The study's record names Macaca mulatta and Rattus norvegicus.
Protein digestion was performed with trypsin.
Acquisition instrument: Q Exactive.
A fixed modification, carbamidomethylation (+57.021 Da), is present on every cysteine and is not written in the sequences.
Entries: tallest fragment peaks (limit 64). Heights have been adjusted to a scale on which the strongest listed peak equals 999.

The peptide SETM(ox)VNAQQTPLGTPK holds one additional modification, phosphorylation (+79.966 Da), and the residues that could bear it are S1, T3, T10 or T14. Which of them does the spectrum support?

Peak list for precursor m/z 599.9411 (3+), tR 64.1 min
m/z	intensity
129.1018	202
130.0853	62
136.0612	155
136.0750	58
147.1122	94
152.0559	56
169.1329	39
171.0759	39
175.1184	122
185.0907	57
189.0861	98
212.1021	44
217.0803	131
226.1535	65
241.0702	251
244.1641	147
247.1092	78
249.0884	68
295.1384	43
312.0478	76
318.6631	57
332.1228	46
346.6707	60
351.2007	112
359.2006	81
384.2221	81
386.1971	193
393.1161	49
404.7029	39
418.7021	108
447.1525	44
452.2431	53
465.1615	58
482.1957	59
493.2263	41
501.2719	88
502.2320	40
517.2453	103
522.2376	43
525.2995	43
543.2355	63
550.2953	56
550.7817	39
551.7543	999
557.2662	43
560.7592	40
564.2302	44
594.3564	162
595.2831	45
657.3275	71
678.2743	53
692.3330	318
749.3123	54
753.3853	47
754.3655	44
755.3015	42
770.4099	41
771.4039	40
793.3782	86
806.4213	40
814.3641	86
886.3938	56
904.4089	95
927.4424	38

T14 accounts for y6^2+ at 346.6707, y4 at 482.1957 and y6 at 692.3330, which T10 cannot do. Checked against y6^2+ at 346.6707, y6 at 692.3330 and y7 at 793.3782: T14 fits, no fit for T3. Take b2 at 217.0803, y6 at 692.3330 and y7 at 793.3782: this evidence fits T14 and not S1. The site of modification is T14; the peptide is SETM(ox)VNAQQTPLGT(ph)PK.

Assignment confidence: confident, 99%
Fragment ions: y1-H2O at 129.10 | y1-NH3 at 130.09 | y1 at 147.11 | a2 at 189.09 | b2 at 217.08 | y2-H2O at 226.15 | y2 at 244.16 | y6^2+ at 346.67 | y4-H3PO4 at 384.22 | b4-H2O at 447.15 | b4 at 465.16 | y4 at 482.20 | b5 at 564.23 | y6-H3PO4 at 594.36 | y5 at 595.28 | b6 at 678.27 | y6 at 692.33 | b7 at 749.31 | y7 at 793.38 | y8-NH3 at 904.41